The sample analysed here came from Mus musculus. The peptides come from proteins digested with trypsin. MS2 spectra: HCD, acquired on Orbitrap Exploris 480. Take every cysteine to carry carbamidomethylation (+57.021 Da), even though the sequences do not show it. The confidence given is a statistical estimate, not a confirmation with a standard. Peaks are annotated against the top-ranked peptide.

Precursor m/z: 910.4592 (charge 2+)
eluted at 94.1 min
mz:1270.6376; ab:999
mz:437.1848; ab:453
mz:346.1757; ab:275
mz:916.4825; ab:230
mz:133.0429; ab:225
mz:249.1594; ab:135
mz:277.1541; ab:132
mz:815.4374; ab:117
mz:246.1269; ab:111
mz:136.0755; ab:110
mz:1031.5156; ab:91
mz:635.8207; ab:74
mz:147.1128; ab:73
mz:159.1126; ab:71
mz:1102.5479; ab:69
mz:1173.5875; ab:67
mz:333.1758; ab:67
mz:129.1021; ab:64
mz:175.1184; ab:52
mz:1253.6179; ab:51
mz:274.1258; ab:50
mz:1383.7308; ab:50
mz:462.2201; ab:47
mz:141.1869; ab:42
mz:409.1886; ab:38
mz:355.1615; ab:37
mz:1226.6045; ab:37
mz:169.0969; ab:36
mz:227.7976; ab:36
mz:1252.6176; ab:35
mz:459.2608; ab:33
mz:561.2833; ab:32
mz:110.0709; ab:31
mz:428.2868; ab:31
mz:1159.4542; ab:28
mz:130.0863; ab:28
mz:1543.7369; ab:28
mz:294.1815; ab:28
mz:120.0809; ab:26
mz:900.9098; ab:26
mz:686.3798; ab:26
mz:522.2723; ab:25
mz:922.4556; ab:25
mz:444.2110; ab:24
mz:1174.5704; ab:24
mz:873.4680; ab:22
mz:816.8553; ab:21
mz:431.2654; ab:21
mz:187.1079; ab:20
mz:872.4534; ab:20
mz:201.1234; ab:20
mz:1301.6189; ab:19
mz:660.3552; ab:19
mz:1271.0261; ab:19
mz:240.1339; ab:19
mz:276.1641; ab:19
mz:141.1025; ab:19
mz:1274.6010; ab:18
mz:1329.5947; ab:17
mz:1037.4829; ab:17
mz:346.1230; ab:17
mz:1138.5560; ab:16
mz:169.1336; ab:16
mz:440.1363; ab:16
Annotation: y1 +R at 175.12, y2 +T at 276.16, y7 at 815.44, y8 +T at 916.48, y9 +D at 1031.52, y10 +A at 1102.55, y11 +A at 1173.59, y12 +P at 1270.64, y12²⁺ at 635.82, y13 +I at 1383.73, y14 +C at 1543.74, b2 +YL at 277.15, b3 +C at 437.18, y12-H2O at 1252.62, y12-NH3 at 1253.62, a2 at 249.16, a3 at 409.19, internal PA-CO at 141.10, internal PA at 169.10, internal PAA at 240.13, internal PAAD at 355.16, imm C(cam) at 133.04, imm Y at 136.08
Candidate: YLCIPAADTPSQNLTR
Probability: 0.90
Also possible: -
Mods: only the fixed ones | Chemical formula: C78H126N22O26S | Theoretical neutral mass: 1818.8934 Da | Precursor error: +5.7 ppm | Backbone bonds with an ion: 10 of 15 | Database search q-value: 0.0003 | Protein match: Dual specificity protein phosphatase 22 (Dusp22, Q99N11) | Measured neutral mass: 1818.904 Da | Residues whose order the peaks leave open: Y1-L2, P10-L14